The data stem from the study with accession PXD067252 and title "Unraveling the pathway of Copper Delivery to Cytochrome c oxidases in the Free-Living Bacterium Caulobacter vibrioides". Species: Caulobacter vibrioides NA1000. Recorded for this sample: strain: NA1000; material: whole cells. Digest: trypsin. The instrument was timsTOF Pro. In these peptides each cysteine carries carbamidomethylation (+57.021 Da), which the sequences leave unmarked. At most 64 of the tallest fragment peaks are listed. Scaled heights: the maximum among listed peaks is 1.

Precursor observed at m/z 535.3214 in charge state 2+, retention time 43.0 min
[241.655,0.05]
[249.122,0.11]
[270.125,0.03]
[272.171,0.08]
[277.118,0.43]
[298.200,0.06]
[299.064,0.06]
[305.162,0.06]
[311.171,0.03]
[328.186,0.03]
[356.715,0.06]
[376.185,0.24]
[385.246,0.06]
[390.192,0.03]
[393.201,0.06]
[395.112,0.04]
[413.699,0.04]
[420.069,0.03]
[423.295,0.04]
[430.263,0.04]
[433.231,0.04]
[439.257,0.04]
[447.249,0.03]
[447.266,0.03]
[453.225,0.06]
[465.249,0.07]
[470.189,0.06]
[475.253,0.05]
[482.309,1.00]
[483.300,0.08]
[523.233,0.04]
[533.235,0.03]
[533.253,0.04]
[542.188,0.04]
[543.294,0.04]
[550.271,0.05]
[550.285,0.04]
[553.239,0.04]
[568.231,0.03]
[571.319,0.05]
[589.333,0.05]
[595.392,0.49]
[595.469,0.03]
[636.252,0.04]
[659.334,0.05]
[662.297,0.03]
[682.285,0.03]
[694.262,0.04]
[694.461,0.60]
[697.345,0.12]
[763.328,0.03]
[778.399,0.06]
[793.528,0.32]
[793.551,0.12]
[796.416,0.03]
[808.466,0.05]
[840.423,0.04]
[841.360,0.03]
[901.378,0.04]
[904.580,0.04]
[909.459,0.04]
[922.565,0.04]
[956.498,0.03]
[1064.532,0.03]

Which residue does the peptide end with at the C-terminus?
The residue is arginine (R).

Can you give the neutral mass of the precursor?
The neutral mass is 1068.628 Da, from (m/z − 1.00728) × 2.

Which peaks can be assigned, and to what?
- 482.309: y4
- 694.461: y6
- 595.392: y5
- 277.118: b2
- 793.528: y7
- 376.185: b3
- 249.122: a2
- 272.171: y2
- 298.200: y5^2
- 475.253: b4
- 241.655: y4^2
- 922.565: y8
- 423.295: internal VLPL
- 328.186: internal EVV

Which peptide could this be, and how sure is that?
FEVVLPLPR (confidence 0.99)

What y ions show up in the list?
y2, y4, y5, y6, y7 and y8.

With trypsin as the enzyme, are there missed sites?
No missed cleavages.

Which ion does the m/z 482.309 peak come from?
Assignment for m/z 482.309: y4, i.e. the last 4 residues (PLPR), charge 1+.

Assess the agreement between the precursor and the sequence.
A theoretical m/z of 535.3239 puts the error at -4.6 ppm.